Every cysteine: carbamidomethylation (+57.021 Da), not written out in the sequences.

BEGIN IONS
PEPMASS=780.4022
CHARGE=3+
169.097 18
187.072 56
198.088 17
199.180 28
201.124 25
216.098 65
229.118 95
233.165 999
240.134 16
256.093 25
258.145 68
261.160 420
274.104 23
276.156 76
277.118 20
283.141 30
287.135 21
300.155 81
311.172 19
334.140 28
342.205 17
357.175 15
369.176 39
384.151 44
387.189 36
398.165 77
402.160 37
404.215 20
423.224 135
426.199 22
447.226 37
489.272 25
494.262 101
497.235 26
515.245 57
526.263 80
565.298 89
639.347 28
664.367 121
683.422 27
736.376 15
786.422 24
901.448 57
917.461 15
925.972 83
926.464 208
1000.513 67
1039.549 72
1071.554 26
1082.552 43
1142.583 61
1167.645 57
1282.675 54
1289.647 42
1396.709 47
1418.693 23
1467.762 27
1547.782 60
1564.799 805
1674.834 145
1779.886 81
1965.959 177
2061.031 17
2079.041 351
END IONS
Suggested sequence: FIIDASQPANDKIFDVAAFEK, very high, 99%
Modifications: none | Calculated monoisotopic mass: 2338.1845 Da | Bond coverage: 16 of 20 | Protein match: 60S ribosomal protein L22 (BJF96_g2677, A0A2J8CB22) | Location: 20-40 | Organism: Verticillium dahliae | Order not shown by the fragments: F1-I2, S6-Q7, F14-D15, E20-K21
Peaks accounted for:
y2: 276.156
y3: 423.224
y4: 494.262
y5: 565.298
y6: 664.367
y8: 926.464
y9: 1039.549
y10: 1167.645
y11: 1282.675
y12: 1396.709
y13: 1467.762
y14: 1564.799
y16: 1779.886
y17 2+: 925.972
y18: 1965.959
y19: 2079.041
b2: 261.160
b4: 489.272
y2-H2O: 258.145
y14-NH3: 1547.782
y17-NH3 2+: 917.461
y19-H2O: 2061.031
a2: 233.165
int(PA): 169.097
int(DA): 187.072
int(SQ-H2O): 198.088
int(ID-CO): 201.124
int(SQ): 216.098
int(ID): 229.118
int(DAS-H2O): 256.093
int(DAS): 274.104
int(FE): 277.118
int(PAN): 283.141
int(ASQ): 287.135
int(IDA): 300.155
int(IID): 342.205
int(DVAA): 357.175
int(IDAS): 387.189
int(PAND): 398.165
int(DASQ): 402.160
int(PANDK): 526.263
int(PANDKI): 639.347

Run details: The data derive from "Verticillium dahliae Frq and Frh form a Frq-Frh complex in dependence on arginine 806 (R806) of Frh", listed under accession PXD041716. The sample was obtained from Verticillium dahliae JR2. The protein sample was treated with trypsin for digestion. Measured on Q Exactive HF. Fragments with a clear isotope pattern were recalculated as singly charged ions.